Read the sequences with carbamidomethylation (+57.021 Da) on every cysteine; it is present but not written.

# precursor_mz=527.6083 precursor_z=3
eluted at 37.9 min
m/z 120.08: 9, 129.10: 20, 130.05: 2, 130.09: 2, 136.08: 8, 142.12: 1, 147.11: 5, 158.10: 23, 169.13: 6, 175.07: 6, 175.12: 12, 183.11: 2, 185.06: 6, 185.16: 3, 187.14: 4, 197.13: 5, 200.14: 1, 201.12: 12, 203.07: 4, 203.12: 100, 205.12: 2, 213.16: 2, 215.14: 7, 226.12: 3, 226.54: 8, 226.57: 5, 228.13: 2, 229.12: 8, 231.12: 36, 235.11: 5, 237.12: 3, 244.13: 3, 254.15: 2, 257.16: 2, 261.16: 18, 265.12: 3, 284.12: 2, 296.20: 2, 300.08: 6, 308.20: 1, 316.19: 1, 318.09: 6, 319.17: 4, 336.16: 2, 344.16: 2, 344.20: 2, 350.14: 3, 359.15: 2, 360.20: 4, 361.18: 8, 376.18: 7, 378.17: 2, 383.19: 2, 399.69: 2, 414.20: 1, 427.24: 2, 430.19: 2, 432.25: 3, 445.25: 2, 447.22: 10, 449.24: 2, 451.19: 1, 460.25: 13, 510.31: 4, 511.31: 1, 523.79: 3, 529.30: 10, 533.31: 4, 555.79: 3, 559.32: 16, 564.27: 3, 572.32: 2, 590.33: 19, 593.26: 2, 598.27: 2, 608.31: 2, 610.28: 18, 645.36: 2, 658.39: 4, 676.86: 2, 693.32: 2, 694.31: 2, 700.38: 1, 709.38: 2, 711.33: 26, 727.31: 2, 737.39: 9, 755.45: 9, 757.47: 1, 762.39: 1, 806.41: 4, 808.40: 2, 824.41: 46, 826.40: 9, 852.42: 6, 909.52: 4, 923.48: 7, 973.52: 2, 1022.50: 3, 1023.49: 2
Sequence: VEIEHM[Oxidation]APVVVGER (confidence 0.90)
Calculated mass: 1579.8028 Da
Precursor mass error: +0.2 ppm
Share of listed intensity explained: 16%
Bonds covered: 10 of 13
Fragment assignments: 175.12: y1, 201.12: a2, 229.12: b2, 344.16: y3-NH3, 361.18: y3, 378.17: b6++, 460.25: y4, 523.79: y10-CH4SO++, 555.79: y10++, 559.32: y5, 608.31: b5, 658.39: y6, 676.86: y12++, 755.45: y7, 762.39: b7-CH4SO, 909.52: y9-CH4SO, 973.52: y9, 1022.50: b9
Looks chimeric with: MVLTYADNK/2 at m/z 527.76, with 147.11: y1, 231.12: b2, 261.16: y2, 344.20: b3, 376.18: y3, 445.25: b4, 447.22: y4, 610.28: y5, 711.33: y6, 824.41: y7

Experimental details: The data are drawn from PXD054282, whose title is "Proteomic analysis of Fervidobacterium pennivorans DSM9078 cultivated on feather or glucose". The biological material was derived from Fervidobacterium pennivorans DSM 9078. Conditions of this sample: strain: DSM 9078; genome: CP003260. The protease here was trypsin. MS instrument: Orbitrap Exploris 480.